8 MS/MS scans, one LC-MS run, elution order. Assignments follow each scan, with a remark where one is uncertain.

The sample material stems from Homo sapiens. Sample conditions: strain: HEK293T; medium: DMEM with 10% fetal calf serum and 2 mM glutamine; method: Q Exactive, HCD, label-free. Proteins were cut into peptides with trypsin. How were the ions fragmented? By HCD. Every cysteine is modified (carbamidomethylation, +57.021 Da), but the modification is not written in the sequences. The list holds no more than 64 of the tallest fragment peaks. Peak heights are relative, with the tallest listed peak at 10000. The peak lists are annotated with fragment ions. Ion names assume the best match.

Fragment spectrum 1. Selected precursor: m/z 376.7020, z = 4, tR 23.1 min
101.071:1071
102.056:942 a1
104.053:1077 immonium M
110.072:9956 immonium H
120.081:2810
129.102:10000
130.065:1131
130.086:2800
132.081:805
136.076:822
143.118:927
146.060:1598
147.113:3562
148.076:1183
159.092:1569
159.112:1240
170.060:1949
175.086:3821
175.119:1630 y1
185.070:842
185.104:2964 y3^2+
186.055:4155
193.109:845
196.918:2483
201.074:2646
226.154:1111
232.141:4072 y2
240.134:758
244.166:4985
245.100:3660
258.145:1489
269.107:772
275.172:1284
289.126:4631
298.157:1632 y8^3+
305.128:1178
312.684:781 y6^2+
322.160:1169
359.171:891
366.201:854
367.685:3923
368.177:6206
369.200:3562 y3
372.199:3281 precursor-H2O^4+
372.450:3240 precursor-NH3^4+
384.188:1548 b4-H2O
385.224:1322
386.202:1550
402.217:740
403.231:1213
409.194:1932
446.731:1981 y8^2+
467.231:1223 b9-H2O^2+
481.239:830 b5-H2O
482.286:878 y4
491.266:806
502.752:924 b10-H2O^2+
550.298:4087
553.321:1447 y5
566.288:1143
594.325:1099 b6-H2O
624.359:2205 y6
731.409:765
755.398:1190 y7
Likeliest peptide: EGKSPLHMAAIHGR 99%
Molecular formula: C64H106N22O18S

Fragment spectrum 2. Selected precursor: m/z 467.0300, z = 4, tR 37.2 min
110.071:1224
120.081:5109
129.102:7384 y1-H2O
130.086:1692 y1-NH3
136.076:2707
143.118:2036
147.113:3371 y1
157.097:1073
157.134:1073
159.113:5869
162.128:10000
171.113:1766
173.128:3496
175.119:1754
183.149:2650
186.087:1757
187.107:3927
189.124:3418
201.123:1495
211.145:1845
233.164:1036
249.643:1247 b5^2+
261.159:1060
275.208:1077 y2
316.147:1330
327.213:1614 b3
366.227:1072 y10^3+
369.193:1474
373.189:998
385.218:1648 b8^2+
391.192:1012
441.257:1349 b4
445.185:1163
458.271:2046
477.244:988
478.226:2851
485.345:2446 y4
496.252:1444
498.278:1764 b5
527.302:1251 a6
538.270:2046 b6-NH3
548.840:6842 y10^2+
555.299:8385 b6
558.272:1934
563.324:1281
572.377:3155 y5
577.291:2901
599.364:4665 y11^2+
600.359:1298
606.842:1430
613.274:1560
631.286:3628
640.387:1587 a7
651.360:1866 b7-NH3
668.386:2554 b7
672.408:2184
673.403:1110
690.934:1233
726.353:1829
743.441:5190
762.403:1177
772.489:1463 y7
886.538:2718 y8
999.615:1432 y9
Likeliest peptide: RGLNGGITPLNSISPLKK 99%
Molecular formula: C82H145N25O24

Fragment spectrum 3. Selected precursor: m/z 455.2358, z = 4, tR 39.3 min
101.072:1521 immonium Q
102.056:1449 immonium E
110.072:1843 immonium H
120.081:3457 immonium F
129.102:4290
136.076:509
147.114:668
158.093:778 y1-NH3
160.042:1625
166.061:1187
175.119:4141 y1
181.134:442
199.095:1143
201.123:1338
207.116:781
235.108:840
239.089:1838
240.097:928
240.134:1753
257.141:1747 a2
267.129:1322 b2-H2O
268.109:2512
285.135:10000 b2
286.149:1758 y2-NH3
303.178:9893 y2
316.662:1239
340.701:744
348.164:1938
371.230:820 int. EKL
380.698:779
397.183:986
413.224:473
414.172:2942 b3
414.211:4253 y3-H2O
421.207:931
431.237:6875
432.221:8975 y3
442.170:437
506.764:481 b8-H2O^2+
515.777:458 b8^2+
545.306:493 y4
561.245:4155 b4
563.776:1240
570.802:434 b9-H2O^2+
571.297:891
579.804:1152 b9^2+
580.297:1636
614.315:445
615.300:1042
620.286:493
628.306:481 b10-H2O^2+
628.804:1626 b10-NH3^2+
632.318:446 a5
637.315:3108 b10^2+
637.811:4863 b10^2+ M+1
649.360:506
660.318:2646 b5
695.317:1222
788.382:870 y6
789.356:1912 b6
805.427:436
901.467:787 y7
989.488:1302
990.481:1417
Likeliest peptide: FHEFVEKLQDIQ[+0.9840]QR 70%; else FHEFVEKLQ[+0.9840]DIQQR 25%
The site of the modification is ambiguous.

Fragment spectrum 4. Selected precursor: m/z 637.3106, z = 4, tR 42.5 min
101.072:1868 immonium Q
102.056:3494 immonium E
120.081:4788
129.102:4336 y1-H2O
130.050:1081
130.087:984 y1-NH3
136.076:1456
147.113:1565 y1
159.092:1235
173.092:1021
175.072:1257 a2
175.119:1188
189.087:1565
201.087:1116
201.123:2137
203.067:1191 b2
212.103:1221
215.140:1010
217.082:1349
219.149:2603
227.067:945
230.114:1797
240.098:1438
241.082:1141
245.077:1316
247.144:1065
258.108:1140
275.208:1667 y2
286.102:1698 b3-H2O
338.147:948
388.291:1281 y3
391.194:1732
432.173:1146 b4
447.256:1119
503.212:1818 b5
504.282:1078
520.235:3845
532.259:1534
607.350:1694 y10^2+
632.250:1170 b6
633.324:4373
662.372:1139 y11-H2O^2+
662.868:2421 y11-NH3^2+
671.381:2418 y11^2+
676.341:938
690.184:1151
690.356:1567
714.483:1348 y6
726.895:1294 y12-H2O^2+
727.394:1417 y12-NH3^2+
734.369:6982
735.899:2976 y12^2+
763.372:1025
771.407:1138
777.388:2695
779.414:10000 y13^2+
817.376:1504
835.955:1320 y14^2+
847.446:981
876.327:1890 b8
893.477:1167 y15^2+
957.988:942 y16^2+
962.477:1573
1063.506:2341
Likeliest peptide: DSTQAEEDLSEQEQNQLNVLKK 99%
Molecular formula: C104H172N30O44

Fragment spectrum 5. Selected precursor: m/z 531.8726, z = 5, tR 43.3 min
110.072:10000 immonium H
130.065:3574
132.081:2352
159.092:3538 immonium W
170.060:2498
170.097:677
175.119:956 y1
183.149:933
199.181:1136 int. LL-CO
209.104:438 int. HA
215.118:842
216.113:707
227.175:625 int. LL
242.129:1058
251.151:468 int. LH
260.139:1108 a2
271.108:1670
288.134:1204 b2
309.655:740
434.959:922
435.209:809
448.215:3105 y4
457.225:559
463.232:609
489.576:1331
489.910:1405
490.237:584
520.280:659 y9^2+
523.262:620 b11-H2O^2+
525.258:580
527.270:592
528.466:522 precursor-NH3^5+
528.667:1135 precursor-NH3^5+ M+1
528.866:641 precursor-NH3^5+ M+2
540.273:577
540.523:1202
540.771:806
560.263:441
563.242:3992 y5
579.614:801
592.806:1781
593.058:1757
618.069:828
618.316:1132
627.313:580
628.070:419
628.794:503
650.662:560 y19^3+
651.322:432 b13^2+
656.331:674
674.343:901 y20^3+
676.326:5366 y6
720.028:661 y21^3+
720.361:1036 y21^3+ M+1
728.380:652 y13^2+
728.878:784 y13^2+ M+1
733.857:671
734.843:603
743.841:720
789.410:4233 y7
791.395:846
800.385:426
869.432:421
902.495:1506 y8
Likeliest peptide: WTPLHAAAASGHTDSLHLLIDSGER 99%
Molecular formula: C116H179N35O37

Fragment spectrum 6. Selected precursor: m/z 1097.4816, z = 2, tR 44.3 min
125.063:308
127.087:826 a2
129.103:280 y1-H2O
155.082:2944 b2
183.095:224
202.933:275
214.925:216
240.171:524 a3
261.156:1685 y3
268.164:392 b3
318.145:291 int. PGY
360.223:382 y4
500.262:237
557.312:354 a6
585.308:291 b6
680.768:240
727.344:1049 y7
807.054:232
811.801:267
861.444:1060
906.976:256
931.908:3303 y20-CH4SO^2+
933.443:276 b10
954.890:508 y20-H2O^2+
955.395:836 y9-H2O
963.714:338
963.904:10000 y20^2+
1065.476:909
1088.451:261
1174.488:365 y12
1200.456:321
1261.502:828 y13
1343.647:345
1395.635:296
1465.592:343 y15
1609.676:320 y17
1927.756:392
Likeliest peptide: GPIPGYGSGFSSGGMDYGM[+15.9949]VGGK 85%
Molecular formula: C95H140N24O32S2

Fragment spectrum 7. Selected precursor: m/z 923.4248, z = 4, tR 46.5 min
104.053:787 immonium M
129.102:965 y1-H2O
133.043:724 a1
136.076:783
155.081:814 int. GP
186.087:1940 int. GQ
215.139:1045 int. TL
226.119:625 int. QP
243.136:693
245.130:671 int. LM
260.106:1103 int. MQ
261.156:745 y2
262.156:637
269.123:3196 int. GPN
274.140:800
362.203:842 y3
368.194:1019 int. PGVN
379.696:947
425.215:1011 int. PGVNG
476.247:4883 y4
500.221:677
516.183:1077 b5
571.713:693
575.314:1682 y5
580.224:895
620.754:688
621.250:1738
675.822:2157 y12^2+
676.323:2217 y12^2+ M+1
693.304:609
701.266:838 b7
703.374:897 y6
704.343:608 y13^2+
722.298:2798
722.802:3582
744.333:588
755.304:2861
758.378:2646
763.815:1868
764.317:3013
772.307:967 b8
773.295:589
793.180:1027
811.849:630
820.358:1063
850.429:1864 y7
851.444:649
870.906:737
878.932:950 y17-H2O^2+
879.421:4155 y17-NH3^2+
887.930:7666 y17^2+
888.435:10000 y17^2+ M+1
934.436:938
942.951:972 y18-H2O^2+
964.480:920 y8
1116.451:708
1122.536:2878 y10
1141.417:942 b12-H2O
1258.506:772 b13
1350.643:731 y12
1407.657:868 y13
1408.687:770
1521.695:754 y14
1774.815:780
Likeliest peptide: CSGPNGQANGDTVNATLMQPGVNGPMGTNFQVNTNK 90%
Molecular formula: C150H240N48O55S3

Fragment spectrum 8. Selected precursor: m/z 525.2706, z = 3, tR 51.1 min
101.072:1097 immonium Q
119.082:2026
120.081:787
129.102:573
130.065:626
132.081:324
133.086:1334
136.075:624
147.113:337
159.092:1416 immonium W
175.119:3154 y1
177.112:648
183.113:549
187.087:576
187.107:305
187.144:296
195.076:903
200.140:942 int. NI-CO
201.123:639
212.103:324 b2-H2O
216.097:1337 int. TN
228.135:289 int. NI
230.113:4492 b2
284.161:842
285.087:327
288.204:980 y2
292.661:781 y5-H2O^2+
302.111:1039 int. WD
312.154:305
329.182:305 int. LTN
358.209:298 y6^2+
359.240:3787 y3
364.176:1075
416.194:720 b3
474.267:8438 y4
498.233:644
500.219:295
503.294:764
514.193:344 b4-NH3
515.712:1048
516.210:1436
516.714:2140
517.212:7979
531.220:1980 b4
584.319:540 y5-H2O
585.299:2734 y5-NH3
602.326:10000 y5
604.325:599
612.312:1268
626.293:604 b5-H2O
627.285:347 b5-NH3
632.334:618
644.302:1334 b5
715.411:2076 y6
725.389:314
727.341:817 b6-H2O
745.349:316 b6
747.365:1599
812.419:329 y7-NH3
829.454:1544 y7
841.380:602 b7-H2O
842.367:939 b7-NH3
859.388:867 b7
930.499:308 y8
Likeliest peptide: TQWDLTNIQDAIR 99%
Molecular formula: C68H108N20O23